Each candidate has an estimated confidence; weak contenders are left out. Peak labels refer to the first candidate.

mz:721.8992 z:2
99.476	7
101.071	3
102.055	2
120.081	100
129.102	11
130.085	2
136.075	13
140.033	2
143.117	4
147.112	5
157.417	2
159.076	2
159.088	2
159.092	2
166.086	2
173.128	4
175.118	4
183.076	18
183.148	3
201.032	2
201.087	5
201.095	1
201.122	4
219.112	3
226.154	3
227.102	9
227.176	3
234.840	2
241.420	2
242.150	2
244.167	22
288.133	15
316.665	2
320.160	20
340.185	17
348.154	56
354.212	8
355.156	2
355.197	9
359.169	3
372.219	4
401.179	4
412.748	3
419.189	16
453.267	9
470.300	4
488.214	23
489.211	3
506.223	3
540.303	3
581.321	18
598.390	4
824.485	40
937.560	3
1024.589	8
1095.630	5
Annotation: 147.112 = y1, 244.167 = y2, 372.219 = y3, 598.390 = y5, 824.485 = y7, 412.748 = y7²⁺, 937.560 = y8, 1024.589 = y9, 1095.630 = y10, 201.087 = b2, 348.154 = b3, 419.189 = b4, 506.223 = b5, 129.102 = y1-H2O, 130.085 = y1-NH3, 226.154 = y2-H2O, 354.212 = y3-H2O, 355.197 = y3-NH3, 183.076 = b2-H2O, 401.179 = b4-H2O, 488.214 = b5-H2O, 102.055 = a1, 320.160 = a3, 159.076 = AS internal, 173.128 = SL-CO internal, 201.122 = SL internal, 219.112 = AF internal, 227.102 = PE internal, 227.176 = IL internal, 242.150 = LQ internal, 340.185 = LPE internal, 453.267 = LPEI internal, 101.071 = imm. Q, 120.081 = imm. F
Putative peptide: [Acetyl]-SAFASLPEILQPK (confidence 0.99)
Mods: acetylation on the N-terminus
Formula: C67H107N15O20
Theoretical neutral mass: 1441.7817 Da
Error: +1.5 ppm
Explained intensity: 81%
Bonds covered: 9 of 12
Protein match: 40S ribosomal protein SA (PTTT1_LOCUS25062, A0A8J9T479)
Residues: 2-14
Neutral mass: 1441.784 Da
Order not fixed by the main ion series: S1-A2, P7-E8

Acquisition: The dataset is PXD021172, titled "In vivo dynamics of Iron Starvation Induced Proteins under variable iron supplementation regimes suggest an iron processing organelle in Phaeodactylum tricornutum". The biological source of the sample is Phaeodactylum tricornutum. Experimental condition: material: cells. For digestion, trypsin was used. Data were collected on Q Exactive Plus.